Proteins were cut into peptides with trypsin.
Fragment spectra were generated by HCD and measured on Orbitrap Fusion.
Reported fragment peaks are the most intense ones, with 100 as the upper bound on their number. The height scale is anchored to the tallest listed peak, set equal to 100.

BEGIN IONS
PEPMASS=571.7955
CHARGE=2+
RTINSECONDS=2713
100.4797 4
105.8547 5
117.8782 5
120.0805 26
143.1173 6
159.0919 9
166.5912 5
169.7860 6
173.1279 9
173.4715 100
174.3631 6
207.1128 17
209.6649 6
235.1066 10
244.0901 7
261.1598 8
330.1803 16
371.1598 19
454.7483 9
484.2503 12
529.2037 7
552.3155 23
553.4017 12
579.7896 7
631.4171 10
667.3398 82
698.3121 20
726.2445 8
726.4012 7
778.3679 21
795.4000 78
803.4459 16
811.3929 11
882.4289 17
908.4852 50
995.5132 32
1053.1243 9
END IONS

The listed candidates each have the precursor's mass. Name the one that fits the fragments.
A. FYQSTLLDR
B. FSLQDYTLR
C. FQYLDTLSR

Option: B; peptide: FSLQDYTLR.

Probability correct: 0.99
Fragment matches: 120.0805 imm. F, 207.1128 a2, 235.1066 b2, 330.1803 b3-H2O, 454.7483 y7++, 552.3155 y4, 667.3398 y5, 778.3679 y6-NH3, 795.4000 y6, 908.4852 y7, 995.5132 y8